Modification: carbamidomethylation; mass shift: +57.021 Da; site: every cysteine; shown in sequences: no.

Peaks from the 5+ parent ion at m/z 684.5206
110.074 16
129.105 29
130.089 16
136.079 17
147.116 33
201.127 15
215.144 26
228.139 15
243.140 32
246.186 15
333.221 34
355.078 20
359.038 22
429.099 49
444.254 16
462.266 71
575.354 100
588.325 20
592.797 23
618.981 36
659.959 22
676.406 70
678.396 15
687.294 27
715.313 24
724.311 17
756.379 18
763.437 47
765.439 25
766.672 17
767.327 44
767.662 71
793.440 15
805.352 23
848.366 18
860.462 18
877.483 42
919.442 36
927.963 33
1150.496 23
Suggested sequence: GGGPVEHYHLHLSSCHECLELENSTIESVK
Certainty: tentative
Peak annotations:
* 110.074 = imm. H
* 130.089 = y1-NH3
* 724.311 = b19+++
* 767.327 = b20+++
* 767.662 = b20+++ 13C
* 1150.496 = b20++

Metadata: Derived from Homo sapiens. Protein cleavage by trypsin. The fragments were produced by HCD.